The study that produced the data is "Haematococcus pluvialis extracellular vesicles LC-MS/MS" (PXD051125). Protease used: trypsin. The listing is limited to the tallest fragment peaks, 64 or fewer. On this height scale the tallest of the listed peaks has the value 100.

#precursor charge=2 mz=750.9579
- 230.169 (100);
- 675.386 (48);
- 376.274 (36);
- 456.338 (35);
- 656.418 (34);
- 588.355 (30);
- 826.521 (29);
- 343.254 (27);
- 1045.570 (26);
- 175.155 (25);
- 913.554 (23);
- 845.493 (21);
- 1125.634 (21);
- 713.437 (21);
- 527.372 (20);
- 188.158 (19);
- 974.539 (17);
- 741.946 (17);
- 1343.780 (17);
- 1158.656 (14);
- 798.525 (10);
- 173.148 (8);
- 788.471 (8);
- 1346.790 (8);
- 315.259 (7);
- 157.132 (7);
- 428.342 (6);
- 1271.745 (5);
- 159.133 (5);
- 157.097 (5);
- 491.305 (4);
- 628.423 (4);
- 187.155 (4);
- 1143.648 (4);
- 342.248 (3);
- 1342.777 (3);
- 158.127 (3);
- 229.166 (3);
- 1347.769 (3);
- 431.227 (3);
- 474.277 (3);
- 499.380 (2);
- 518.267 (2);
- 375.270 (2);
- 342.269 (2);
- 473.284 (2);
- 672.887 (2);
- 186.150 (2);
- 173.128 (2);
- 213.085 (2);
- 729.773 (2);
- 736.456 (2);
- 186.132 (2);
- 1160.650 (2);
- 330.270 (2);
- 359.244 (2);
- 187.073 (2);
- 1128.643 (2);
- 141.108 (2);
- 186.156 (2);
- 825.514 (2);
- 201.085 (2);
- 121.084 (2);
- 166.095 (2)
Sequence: (tmt)-LIAEGISPDK(tmt)
Probability: 99%
Alternative assignments: none
PTMs: a TMT 6/10/11-plex tag on the N-terminus and a TMT 6/10/11-plex tag on K10
Molecular formula: C62[13C]8H119N13[15N]2O20
Bonds covered: 9 of 9
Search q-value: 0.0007
Peak assignments: 187.07: internal EG, 201.09: internal AE, 213.09: internal PD, 230.17: intact tag, 315.26: a(1), 343.25: b(1), 376.27: y(1), 428.34: a(2), 456.34: b(2), 474.28: y(2)-NH3, 491.31: y(2), 499.38: a(3), 527.37: b(3), 588.36: y(3), 628.42: a(4), 656.42: b(4), 675.39: y(4), 713.44: b(5), 741.95: p-H2O(2+), 788.47: y(5), 798.53: a(6), 826.52: b(6), 845.49: y(6), 913.55: b(7), 974.54: y(7), 1045.57: y(8), 1125.63: b(9), 1158.66: y(9)